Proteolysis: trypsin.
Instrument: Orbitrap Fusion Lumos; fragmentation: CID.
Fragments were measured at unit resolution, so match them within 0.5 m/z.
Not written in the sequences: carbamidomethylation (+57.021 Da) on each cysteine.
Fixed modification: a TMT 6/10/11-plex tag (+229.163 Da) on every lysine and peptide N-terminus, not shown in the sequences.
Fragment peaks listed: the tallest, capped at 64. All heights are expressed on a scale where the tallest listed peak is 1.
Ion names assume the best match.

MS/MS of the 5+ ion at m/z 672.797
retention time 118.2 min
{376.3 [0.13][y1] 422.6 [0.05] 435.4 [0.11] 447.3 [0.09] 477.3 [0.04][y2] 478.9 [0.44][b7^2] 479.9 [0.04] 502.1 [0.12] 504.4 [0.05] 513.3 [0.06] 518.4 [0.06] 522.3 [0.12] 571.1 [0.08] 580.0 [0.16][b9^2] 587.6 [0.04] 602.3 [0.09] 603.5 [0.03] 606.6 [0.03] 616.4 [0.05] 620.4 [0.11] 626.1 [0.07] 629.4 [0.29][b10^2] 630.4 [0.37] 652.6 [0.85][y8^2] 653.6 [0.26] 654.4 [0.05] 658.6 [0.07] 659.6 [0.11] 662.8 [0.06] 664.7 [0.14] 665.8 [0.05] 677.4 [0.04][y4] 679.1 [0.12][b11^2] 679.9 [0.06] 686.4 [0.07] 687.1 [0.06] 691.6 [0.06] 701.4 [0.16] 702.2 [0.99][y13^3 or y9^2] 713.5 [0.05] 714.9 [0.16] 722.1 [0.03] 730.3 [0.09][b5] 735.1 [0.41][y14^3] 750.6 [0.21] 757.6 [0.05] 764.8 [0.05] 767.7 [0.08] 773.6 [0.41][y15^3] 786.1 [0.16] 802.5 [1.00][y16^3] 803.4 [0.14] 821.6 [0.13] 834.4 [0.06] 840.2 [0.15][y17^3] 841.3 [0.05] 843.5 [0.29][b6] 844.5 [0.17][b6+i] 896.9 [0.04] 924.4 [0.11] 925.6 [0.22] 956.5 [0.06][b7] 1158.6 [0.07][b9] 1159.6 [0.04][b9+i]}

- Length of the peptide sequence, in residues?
  23 amino acid residues.

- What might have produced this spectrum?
  AQDEGLLSDVVPFKVPGKDTVTK (confident)